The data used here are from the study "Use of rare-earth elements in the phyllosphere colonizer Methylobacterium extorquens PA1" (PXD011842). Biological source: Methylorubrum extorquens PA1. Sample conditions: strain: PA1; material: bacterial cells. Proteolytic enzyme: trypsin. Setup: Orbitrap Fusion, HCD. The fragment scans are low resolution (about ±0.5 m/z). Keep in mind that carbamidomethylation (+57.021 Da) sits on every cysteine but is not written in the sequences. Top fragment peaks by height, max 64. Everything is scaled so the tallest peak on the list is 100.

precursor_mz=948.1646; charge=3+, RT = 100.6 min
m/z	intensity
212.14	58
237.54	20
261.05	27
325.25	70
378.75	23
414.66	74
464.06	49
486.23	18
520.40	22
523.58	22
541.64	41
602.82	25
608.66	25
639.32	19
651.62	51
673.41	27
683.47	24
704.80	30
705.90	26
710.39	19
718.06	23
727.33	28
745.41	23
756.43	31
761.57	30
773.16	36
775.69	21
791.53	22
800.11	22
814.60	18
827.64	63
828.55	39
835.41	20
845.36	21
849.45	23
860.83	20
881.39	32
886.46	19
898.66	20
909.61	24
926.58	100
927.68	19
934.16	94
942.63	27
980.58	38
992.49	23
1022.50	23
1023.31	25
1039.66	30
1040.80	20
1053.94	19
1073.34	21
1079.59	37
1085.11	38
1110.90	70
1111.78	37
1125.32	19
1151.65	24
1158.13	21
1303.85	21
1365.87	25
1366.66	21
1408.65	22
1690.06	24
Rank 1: none found